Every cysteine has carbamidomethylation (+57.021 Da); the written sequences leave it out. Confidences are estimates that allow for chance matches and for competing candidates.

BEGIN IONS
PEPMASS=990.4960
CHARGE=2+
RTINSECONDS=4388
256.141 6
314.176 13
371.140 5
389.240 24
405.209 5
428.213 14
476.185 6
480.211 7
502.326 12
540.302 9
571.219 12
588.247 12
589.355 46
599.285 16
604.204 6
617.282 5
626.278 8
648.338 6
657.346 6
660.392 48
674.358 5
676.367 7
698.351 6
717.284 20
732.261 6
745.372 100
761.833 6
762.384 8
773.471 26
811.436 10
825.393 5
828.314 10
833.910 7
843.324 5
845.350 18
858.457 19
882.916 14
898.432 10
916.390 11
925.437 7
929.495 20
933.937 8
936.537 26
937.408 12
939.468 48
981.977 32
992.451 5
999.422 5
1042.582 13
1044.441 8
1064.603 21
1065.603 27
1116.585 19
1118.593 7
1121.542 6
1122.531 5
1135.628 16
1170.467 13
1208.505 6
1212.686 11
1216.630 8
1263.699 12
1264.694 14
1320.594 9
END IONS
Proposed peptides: not identified
Measured neutral mass: 1978.977 Da

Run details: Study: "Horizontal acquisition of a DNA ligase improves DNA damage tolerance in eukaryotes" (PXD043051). This sample is of Adineta vaga origin. Sample details: material: whole animal soluble protein extract. Proteolysis: trypsin. Instrument for these spectra: timsTOF Pro.